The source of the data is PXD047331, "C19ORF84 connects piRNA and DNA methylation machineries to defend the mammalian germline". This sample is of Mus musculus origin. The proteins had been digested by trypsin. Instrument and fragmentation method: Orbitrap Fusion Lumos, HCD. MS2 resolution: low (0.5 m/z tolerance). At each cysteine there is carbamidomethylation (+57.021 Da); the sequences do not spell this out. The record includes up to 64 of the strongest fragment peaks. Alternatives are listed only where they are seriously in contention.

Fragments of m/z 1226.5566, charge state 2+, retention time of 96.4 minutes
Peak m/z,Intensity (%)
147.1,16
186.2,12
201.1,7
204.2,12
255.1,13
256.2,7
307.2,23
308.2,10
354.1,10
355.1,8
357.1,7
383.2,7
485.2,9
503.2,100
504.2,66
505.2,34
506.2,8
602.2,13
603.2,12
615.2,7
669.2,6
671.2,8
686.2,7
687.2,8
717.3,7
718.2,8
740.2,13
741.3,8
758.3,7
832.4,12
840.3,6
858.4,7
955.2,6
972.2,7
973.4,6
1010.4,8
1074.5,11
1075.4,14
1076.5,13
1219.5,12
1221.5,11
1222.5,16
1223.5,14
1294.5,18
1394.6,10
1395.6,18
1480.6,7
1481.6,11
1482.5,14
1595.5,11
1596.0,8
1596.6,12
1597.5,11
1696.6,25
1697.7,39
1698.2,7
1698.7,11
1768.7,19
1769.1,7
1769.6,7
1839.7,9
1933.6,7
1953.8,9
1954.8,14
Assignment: NASVQDAATNSTAFNENDVPVCK
Confidence in the match: almost certain, 99%
Other contenders: none found
Modified residues: only the fixed ones
Molecular formula: C100H158N30O40S
Precursor mass error: +0.6 ppm
Intensity explained: 33%
Bond coverage: 12 of 22
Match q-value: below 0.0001
Neutral mass: 2451.099 Da
Explained peaks: 147.1 y1, 307.2 y2, 503.2 y4, 602.2 y5, 717.3 y6, 1074.5 y9, 1221.5 y10, 1480.6 y13, 186.2 b2, 615.2 b6, 686.2 b7, 858.4 b9, 485.2 y4-H2O, 255.1 b3-H2O, 354.1 b4-H2O, 669.2 b7-NH3, 740.2 b8-NH3, 840.3 b9-H2O, 955.2 b10-NH3